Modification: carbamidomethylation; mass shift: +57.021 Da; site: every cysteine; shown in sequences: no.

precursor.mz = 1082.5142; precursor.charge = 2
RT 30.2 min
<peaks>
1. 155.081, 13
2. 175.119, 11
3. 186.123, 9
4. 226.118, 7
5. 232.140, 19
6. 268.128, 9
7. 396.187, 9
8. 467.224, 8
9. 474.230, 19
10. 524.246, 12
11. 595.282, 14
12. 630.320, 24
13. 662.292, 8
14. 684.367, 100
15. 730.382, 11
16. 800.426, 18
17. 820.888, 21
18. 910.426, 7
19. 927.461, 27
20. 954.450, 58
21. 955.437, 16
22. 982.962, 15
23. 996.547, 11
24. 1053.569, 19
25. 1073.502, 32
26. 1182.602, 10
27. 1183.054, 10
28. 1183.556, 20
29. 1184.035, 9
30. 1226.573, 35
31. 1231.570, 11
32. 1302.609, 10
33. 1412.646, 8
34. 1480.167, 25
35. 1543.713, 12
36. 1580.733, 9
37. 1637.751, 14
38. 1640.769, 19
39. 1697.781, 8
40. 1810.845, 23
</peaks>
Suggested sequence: GAAGPP(ox)GPP(ox)GAAGTP(ox)GLQGMP(ox)GER, probability 40%
What each peak is: y1 175.12, internal-AGP 226.12, internal-GPP(ox) 268.13, b6 467.22, y4 474.23, b7 524.25, y6 662.29, y17++ 820.89, y20++ 954.45, y21++ 982.96, y10 1073.50, y12 1231.57, y13 1302.61, y15-H2O 1412.65, y16 1543.71, y17 1640.77, y18 1697.78, y19 1810.85

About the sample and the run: Taxon: Homo sapiens. Recorded for this sample: material: dermis (de-epithelialized skin); extract: 4 M guanidine hydrochloride (integral ECM fraction). Digestion: trypsin. For these measurements the instrument was Q Exactive.